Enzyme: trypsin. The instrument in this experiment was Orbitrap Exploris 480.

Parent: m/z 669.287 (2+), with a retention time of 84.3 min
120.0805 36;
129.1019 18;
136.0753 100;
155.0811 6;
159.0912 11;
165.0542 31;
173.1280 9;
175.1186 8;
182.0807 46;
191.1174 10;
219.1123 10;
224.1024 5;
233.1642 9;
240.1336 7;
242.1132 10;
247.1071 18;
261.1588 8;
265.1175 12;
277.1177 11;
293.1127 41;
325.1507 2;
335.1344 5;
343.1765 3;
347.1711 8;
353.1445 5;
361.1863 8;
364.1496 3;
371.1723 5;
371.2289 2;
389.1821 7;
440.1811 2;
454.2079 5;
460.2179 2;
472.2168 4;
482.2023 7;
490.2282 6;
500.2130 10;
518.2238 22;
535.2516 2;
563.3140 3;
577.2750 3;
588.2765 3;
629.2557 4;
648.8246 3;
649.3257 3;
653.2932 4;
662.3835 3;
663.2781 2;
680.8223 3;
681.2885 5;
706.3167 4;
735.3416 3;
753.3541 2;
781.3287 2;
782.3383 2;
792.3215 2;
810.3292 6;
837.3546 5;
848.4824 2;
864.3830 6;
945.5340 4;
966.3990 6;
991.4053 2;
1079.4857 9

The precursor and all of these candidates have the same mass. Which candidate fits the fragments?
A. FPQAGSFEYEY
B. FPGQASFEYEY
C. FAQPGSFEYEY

(C)
The matched b and y ions number 4 for A, 4 for B and 7 for C.

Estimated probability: 0.99
Assignments: imm. F = 120.0805, imm. Y = 136.0753, internal-PG = 155.0811, y1+ = 182.0807, a2+ = 191.1174, b2+ = 219.1123, internal-PGS-H2O = 224.1024, internal-PGS = 242.1132, internal-FE = 277.1177, y2-H2O+ = 293.1127, b3+ = 347.1711, internal-SFE = 364.1496, internal-PGSF = 389.1821, internal-FEY = 440.1811, internal-PGSFE = 518.2238, b6+ = 588.2765, internal-PGSFEY = 681.2885, b7+ = 735.3416, b8+ = 864.3830, y8+ = 991.4053